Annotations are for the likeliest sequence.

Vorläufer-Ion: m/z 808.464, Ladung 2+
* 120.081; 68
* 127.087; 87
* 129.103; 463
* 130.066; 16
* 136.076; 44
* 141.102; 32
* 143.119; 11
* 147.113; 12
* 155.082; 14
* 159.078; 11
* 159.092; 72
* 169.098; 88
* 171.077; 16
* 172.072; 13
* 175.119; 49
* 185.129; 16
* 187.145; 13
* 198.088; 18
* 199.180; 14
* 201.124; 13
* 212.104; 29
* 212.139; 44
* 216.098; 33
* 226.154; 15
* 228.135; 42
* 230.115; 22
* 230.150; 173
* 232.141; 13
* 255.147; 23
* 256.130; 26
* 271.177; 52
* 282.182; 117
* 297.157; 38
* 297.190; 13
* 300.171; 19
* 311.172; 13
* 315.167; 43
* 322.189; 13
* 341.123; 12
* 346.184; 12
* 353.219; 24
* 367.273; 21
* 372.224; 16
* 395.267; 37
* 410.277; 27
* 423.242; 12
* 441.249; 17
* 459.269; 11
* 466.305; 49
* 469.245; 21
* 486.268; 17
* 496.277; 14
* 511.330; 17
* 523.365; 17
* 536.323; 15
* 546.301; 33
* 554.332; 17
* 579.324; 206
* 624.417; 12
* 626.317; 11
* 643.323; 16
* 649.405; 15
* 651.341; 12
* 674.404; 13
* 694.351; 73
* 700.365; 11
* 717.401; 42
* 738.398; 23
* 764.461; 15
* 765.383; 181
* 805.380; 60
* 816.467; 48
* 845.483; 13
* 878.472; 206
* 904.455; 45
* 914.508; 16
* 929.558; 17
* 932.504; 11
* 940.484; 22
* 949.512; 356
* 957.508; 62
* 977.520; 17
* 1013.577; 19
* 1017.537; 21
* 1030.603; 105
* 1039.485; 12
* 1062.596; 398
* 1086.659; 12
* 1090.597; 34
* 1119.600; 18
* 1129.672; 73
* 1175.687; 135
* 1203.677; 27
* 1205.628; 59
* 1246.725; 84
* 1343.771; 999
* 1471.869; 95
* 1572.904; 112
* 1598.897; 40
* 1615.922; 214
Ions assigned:
175.119	y1
322.189	y2
579.324	y5
694.351	y6
765.383	y7
878.472	y8
949.512	y9
1062.596	y10
1175.687	y11
1246.725	y12
1343.771	y13
441.249	b4
554.332	b5
255.147	b2-H2O
256.130	b2-NH3
423.242	b4-H2O
536.323	b5-H2O
649.405	b6-H2O
1615.922	precursor
141.102	internal PA-CO
169.098	internal PA
185.129	internal AI
201.124	internal SI
282.182	internal PAI
395.267	internal PAIL
466.305	internal PAILA
120.081	immonium F
Match: TK(carb)PAILALADGSIFR
Estimated confidence: tentative
Close rivals: (carb)-TKPAILALADGSIFR, doubtful
Same sequence; the site is what is uncertain.
Source protein: Carbamoyl phosphate synthase small chain (carA, P38098) | Location: 2-16 | Measured neutral mass: 1614.913 Da

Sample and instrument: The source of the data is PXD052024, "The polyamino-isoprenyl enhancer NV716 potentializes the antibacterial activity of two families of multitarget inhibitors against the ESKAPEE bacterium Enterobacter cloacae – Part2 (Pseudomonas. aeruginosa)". Species of origin: Pseudomonas aeruginosa BWHPSA046. Experimental condition: strain: PAO1; material: total cell lysate; extract: streptavidin enrichment of desthiobiotin-clicked proteins. Proteolytic enzyme: trypsin. The instrument was Q Exactive Plus. Processing: isotope clusters collapsed and converted to charge 1; other peaks left as measured.